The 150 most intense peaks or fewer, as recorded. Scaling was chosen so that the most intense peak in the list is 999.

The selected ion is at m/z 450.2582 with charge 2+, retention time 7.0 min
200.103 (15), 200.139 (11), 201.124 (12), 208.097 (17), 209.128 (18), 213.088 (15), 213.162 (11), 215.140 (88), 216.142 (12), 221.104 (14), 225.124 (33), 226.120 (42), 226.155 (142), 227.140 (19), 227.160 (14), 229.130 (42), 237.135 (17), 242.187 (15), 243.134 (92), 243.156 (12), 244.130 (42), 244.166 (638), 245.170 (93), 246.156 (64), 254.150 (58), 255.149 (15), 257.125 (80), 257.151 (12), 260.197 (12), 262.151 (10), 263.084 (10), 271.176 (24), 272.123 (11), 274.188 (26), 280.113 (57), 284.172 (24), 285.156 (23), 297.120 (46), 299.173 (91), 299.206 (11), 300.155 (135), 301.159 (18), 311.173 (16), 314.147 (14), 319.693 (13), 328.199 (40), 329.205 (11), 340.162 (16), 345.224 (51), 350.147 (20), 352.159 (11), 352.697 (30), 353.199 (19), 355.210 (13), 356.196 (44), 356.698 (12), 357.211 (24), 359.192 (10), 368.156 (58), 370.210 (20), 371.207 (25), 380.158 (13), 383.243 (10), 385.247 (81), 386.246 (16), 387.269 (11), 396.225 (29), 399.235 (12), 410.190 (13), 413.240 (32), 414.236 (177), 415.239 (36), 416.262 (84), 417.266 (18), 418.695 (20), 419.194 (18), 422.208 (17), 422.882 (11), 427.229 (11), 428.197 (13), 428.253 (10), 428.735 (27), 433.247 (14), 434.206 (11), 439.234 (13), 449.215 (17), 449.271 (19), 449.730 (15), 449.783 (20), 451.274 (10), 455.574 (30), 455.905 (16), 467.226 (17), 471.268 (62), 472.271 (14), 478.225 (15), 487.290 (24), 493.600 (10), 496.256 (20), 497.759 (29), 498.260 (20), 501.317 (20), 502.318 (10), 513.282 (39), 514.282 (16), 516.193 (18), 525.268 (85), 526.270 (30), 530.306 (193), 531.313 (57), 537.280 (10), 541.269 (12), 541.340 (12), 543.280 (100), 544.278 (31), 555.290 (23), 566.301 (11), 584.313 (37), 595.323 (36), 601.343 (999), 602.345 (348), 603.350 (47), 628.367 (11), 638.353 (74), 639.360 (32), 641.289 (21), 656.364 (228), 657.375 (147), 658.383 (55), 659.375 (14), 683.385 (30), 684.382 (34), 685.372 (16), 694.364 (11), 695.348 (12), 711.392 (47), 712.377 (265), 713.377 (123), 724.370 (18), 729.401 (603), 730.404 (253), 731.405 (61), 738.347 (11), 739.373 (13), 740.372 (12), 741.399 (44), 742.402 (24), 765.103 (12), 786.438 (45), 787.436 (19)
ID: [+57.0215]-IQANAVAR
Confidence: highly likely, 90%
Mods: carbamidomethylation on the N-terminus | Formula: C37H66N14O12 | Calculated monoisotopic mass: 898.4985 Da | Error: +3.8 ppm | Share of listed intensity explained: 47% | Backbone bonds with an ion: 6 of 7 | Source protein: Juvenile hormone-binding protein-like (LOC113509632, A0A6J1W7P3) | Protein positions: 134-141 | Organism: Galleria mellonella | Measured neutral mass: 898.502 Da | Residues whose order the peaks leave open: A7-R8
Peak assignments: 246.156 -> y2, 345.224 -> y3, 416.262 -> y4, 530.306 -> y5, 601.343 -> y6, 729.401 -> y7, 299.173 -> b2, 370.210 -> b3, 555.290 -> b5, 229.130 -> y2-NH3, 328.199 -> y3-NH3, 399.235 -> y4-NH3, 513.282 -> y5-NH3, 584.313 -> y6-NH3, 712.377 -> y7-NH3, 467.226 -> b4-NH3, 537.280 -> b5-H2O, 271.176 -> a2, 200.103 -> int QA, 257.125 -> int ANA, 285.156 -> int NAV, 314.147 -> int QAN, 356.196 -> int ANAV, 329.205 -> y3-NH3 isotope, 417.266 -> y4 isotope, 514.282 -> y5-NH3 isotope, 531.313 -> y5 isotope, 602.345 -> y6 isotope, 603.350 -> y6 2nd isotope, 713.377 -> y7-NH3 isotope, 730.404 -> y7 isotope, 731.405 -> y7 2nd isotope

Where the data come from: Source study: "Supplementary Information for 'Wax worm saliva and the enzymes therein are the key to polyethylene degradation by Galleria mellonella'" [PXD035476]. This one is from Galleria mellonella. Sample conditions: material: saliva; time: larva; medium: beeswax. For digestion, trypsin was used. The instrument in this experiment was Q Exactive HF.